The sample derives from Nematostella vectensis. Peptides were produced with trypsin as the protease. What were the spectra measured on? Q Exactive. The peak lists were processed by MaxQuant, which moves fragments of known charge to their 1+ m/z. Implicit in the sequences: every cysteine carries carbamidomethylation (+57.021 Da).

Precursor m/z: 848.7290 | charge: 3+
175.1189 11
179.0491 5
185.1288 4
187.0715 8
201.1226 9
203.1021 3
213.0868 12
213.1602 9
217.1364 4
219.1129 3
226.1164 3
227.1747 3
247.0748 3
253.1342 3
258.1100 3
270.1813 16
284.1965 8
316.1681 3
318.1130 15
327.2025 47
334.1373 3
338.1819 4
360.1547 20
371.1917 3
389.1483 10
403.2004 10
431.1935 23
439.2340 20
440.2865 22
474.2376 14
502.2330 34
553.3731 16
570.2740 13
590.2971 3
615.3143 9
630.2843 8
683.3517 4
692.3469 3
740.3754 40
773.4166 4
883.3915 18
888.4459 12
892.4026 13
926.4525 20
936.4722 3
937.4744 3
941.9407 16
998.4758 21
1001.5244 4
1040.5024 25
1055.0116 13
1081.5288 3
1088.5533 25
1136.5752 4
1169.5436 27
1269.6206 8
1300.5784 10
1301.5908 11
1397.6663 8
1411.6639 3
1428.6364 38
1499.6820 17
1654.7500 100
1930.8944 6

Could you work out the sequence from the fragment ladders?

Precursor m/z = 848.7290, charge = 3+, neutral mass = 2543.165 Da.

In the y series, reading runs from the C-terminus and begins at water plus a proton (19.018):
y1 175.1189: +156.1011 = R
y2 338.1819: +163.0630 = Y
y3 439.2340: +101.0521 = T
y4 570.2740: +131.0400 = M
y5 683.3517: +113.0777 = L/I
y6 740.3754: +57.0237 = G
y7 926.4525: +186.0771 = W
y8 1040.5024: +114.0499 = N
y9 1169.5436: +129.0412 = E
y10 1300.5784: +131.0348 = M
y(n) 1428.6364: +128.0580 = perhaps Q, or A + G (order unknown)
y(n) 1499.6820: +71.0456 = A
Remaining mass between the last y ion and MH+: 1044.49 = a gap that this step does not resolve

With a proton (1.007) as the starting point, the b ladder from the N-terminus reads:
b(n) 187.0715: +186.0642 = perhaps W, or A + D, or E + G (order unknown)
b(n) 318.1130: +131.0415 = M
b(n) 431.1935: +113.0805 = L/I
b(n) 502.2330: +71.0395 = A
b(n) 615.3143: +113.0813 = L/I

Across the two ladders, b 615.3143 to the complement of y 1499.6820: 430.18 = a gap that this step does not resolve

What the steps support is [186.0642 Da]MLAL[430.18 Da]A[128.0580 Da]MENWGLMTYR; they leave the rest open. Mass does not tell L from I, so L stands for either.

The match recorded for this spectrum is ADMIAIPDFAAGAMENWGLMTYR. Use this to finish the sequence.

The gap of 186.0642 is AD, calculated 186.064.
The gap of 430.18 is PDFA, calculated 430.185.
The gap of 128.0580 is GA, calculated 128.059.
Calculated mass 2543.165 Da; observed 2543.165 Da.

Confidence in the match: 99%
Identified fragments: 175.1189 y1 | 187.0715 b2 | 316.1681 internal-MIA | 318.1130 b3 | 334.1373 internal-DFA | 338.1819 y2 | 360.1547 internal-PDF | 389.1483 internal-GAME | 403.2004 a4 | 431.1935 b4 | 439.2340 y3 | 474.2376 a5 | 502.2330 b5 | 570.2740 y4 | 615.3143 b6 | 683.3517 y5 | 740.3754 y6 | 926.4525 y7 | 1040.5024 y8 | 1169.5436 y9 | 1300.5784 y10 | 1301.5908 y10 isotope | 1428.6364 y12 | 1499.6820 y13